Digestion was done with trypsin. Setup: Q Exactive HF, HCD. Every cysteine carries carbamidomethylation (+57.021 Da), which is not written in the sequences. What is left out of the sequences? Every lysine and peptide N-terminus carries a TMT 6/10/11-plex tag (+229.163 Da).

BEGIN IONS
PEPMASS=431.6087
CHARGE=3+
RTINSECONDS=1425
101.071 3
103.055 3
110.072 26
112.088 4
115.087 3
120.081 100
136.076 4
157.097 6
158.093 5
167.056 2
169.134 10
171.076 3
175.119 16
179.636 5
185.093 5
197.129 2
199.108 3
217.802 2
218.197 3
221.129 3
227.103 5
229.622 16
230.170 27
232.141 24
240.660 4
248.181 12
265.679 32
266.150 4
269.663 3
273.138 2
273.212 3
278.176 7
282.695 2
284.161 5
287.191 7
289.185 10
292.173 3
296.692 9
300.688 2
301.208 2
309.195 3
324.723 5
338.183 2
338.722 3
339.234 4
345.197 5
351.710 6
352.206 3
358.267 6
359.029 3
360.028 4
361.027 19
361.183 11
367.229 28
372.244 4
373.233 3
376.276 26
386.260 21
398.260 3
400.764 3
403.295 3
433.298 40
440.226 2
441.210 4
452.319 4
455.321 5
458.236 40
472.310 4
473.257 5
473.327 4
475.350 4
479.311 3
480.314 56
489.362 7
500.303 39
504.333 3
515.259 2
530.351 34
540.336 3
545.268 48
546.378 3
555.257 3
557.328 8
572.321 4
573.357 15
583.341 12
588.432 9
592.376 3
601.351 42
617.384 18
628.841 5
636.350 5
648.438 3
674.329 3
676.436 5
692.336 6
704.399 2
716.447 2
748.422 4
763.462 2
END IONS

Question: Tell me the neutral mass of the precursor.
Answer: Neutral mass = 3 × (m/z − 1.00728) = 1291.804 Da.

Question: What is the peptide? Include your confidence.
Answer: HLPVSPGK
Posterior probability: 0.99

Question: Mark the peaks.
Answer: imm H (110.072) | intact tag (230.170) | b2++ (240.660) | y3++ (265.679) | int(PVS-H2O) (266.150) | int(PVS) (284.161) | b3++ (289.185) | y4++ (309.195) | b4++ (338.722) | a1 (339.234) | y1-H2O (358.267) | b1 (367.229) | b5-H2O++ (373.233) | y1 (376.276) | y2 (433.298) | a2 (452.319) | b2 (480.314) | y3 (530.351) | y4 (617.384) | a4 (648.438) | b4 (676.436) | y5 (716.447) | b5 (763.462)
Likely interfering peptide: GVNTFSPEGR (3+, m/z 431.57): y1 (175.119) | y2 (232.141) | y3 (361.183) | b2 (386.260) | y4 (458.236) | b3 (500.303) | y5 (545.268) | b4 (601.351) | y6 (692.336) | b5 (748.422)